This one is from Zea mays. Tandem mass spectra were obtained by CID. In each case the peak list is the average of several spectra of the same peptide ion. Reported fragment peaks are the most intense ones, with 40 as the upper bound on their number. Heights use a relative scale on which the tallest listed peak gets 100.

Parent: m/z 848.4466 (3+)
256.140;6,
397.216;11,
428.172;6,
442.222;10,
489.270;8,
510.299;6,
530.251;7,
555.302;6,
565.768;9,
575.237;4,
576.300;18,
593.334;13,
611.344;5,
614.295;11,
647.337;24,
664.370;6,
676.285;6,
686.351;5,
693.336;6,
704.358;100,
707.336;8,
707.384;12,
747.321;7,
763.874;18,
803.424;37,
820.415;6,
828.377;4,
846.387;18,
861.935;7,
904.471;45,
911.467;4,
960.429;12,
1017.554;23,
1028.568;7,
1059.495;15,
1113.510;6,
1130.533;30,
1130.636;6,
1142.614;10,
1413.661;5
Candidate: SGPGEFTAVNVAPWILTVGASTVNR (0.99)
Modifications: none
Calculated monoisotopic mass: 2542.3180 Da
Bonds covered: 16 of 24
Residues whose order the peaks leave open: S1-E5, P13-W14, T22-R25
Fragment assignments: 397.216 (internal PWI) | 428.172 (b5) | 489.270 (y4) | 510.299 (internal PWIL) | 575.237 (b6) | 576.300 (y5) | 611.344 (internal PWILT) | 647.337 (y6) | 676.285 (b7) | 686.351 (y7-H2O) | 704.358 (y7) | 707.384 (y13(2+)) | 747.321 (b8) | 803.424 (y8) | 828.377 (b9-H2O) | 846.387 (b9) | 904.471 (y9) | 960.429 (b10) | 1017.554 (y10) | 1059.495 (b11) | 1113.510 (b12-NH3) | 1130.533 (b12) | 1130.636 (y11) | 1413.661 (b14)